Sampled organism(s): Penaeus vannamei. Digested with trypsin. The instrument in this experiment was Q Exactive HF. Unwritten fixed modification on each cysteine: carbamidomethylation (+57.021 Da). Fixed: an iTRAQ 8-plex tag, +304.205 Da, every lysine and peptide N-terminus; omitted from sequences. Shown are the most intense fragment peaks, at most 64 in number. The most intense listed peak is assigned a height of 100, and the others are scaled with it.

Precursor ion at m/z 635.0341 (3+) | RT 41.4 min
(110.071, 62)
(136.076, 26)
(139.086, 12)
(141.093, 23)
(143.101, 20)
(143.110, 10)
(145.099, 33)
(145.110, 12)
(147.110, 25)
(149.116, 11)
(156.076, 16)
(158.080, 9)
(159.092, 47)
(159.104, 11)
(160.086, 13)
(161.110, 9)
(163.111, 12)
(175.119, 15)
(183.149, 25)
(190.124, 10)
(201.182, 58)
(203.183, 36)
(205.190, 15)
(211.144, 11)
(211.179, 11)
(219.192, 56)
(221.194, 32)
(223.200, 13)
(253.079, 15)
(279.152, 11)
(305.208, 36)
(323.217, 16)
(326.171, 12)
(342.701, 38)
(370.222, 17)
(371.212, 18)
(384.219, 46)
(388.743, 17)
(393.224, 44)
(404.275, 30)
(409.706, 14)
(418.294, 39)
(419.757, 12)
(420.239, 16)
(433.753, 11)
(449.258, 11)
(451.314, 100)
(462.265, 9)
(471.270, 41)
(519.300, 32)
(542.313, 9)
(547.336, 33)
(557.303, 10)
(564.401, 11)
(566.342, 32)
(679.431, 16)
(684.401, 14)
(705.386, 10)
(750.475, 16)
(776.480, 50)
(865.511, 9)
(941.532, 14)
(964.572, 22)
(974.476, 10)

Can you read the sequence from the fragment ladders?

Neutral mass 1902.080 Da (precursor m/z 635.0341, 3+).

y series, read from the C-terminus, starting from water plus a proton (19.018):
y1 451.314: +432.296 = K(+304.21)
y2 566.342: +115.028 = D
y3 679.431: +113.089 = L/I
y4 776.480: +97.049 = P
Remaining mass between the last y ion and MH+: 1126.61 = residues not identified by this step

b series | from N-terminus | start H+ (1.007):
b1 418.294: +417.287 = L/I with the terminal +304.21
b2 547.336: +129.042 = E
b3 684.401: +137.065 = H
b(n) 941.532: +257.131 = possibly A + W, or R + T (order not shown)

The complement of y 776.480 lies 186.08 from b 941.532: W

Combined: LEH<257.131>WPLDK. These steps give only the mass of each gap. Mass does not tell L from I, so L stands for either.

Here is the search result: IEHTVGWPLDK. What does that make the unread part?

The gap of 257.131 is TVG, calculated 257.138.
The whole peptide comes to 1902.082 Da, against 1902.080 measured.

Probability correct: 99%
Peaks accounted for: y1+ (451.31); y2+ (566.34); y3+ (679.43); y4+ (776.48); y4++ (388.74); b1+ (418.29); b2+ (547.34); b3+ (684.40); b3++ (342.70); b4++ (393.22); b6+ (941.53); b6++ (471.27); b4-H2O++ (384.22); b5-H2O++ (433.75); b6-H2O++ (462.27); int. PL-CO (183.15); int. PL (211.14); int. PLD (326.17); immonium H (110.07); immonium W (159.09)